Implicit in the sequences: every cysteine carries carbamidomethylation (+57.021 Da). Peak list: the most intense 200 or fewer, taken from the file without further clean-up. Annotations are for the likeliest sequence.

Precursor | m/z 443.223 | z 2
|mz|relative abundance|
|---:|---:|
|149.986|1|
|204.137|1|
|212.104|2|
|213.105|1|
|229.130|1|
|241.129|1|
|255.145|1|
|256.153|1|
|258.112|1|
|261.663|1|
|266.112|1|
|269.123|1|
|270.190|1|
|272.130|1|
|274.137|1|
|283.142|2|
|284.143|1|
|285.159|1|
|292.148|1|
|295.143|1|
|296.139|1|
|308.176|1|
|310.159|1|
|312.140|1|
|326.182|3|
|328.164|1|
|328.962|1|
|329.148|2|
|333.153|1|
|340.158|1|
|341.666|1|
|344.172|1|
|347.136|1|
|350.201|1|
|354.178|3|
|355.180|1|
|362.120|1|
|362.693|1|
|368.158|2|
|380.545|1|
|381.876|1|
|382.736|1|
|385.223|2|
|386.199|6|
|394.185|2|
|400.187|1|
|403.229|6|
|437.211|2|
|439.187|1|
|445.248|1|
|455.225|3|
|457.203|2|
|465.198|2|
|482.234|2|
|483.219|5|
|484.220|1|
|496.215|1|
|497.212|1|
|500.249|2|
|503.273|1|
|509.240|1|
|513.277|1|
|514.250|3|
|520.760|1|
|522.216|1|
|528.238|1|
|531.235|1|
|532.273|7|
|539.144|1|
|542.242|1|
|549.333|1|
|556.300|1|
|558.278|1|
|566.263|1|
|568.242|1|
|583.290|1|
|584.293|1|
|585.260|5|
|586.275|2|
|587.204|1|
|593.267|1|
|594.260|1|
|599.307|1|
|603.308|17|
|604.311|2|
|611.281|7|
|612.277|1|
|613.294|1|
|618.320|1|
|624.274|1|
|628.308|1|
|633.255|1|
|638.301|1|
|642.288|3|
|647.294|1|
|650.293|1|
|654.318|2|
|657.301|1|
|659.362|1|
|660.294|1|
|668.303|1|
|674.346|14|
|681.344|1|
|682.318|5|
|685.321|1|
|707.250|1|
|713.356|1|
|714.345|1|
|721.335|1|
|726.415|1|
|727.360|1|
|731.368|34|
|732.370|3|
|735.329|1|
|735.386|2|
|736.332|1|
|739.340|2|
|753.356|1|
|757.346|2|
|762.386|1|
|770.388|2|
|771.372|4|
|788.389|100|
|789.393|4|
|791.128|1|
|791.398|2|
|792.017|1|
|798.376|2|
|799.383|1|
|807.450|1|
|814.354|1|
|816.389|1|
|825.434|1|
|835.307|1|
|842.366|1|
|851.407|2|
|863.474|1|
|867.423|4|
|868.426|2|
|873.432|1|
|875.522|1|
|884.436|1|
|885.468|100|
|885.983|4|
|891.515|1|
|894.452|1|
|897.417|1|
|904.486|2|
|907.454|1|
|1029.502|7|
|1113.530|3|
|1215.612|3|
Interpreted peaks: 204.14 is y2 +GK; 403.23 is y4 +QA; 532.27 is y5 +E; 603.31 is y6 +A; 674.35 is y7 +A; 731.37 is y8 +G; 788.39 is y9 +G; 212.10 is b3 +PGG; 283.14 is b4 +A; 354.18 is b5 +A; 483.22 is b6 +E; 611.28 is b7 +Q; 682.32 is b8 +A; 739.34 is b9 +G; 385.22 is y4-H2O; 386.20 is y4-NH3; 586.28 is y6-NH3; 713.36 is y8-H2O; 714.35 is y8-NH3; 770.39 is y9-H2O; 771.37 is y9-NH3; 593.27 is b7-H2O; 594.26 is b7-NH3; 721.34 is b9-H2O; 255.15 is a4; 326.18 is a5; 455.23 is a6; 654.32 is a8; 329.15 is int. AEQ; 213.11 is b3 iso1; 284.14 is b4 iso1; 355.18 is b5 iso1; 484.22 is b6 iso1; 604.31 is y6 iso1; 732.37 is y8 iso1; 789.39 is y9 iso1
Proposed sequence: PGGAAEQAGK (almost certain)
Elemental formula: C36H60N12O14
Calculated mass: 884.4352 Da
Bonds covered: 9 of 9
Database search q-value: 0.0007
Protein: Protein bassoon (Bsn, O88737)
Measured neutral mass: 884.431 Da
Order taken from the database: none

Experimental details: Species: Mus musculus. Camk2a+ excitatory neurons in mice were labelled in vivo with a cell-type-specific BONCAT tool (mutant PheRS expressed under Camk2a-Cre), brain regions were dissected, and labelled nascent proteins were enriched and analysed by LC-MS. These runs compare cortex from a BONCAT transgenic mouse with a wild-type background control to identify labelled neuronal proteins. Sample conditions: extract: BONCAT-labelled protein enrichment (DBCO beads). Proteolysis: trypsin. Data were collected on timsTOF Pro.